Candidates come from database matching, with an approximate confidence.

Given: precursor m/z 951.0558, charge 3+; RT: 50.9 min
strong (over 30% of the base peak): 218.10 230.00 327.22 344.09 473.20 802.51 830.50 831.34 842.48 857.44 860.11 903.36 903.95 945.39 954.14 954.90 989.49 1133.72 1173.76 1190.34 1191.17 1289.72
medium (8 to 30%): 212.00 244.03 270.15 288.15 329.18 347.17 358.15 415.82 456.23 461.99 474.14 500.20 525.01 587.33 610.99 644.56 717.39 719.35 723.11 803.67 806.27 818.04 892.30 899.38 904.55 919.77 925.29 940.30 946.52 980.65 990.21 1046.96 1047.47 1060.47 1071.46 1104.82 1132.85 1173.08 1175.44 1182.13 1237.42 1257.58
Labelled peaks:
218.10: y2
347.17: y3
717.39: y6
830.50: y7
415.82: y7++
1060.47: y9
1173.76: y10
802.51: y14++
860.11: y15++
903.36: y16++
989.49: y18++
1046.96: y19++
1104.82: y20++
1132.85: y21++
1190.34: y22++
230.00: b2
344.09: b3
473.20: b4
329.18: y3-H2O
980.65: y18-H2O++
212.00: b2-H2O
456.23: b4-NH3
587.33: b5 or y10++
954.14: y17++ or b18++
474.14: b4 13C
831.34: y7 13C
Possible peptides:
1) N[Deamidated]NNENGDDATSDGEEDLDDLRVDEAK (confidence 0.65)
2) NN[Deamidated]NENGDDATSDGEEDLDDLRVDEAK (confidence 0.30)
3) NNN[Deamidated]ENGDDATSDGEEDLDDLRVDEAK (confidence 0.05)
Positional isomers that this scan does not fully resolve.
Neutral mass: 2850.146 Da

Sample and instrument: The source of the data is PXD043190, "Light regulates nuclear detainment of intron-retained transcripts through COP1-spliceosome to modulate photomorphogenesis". The sample comes from Arabidopsis thaliana. Experimental condition: genotype: DCS5 overexpression (YFP tag); treatment: immunoprecipitation bait DCS5 (YFP tag). The digesting enzyme was trypsin. The instrument in this experiment was Orbitrap Fusion; ions were fragmented by HCD. The fragment scans are low resolution (about ±0.5 m/z).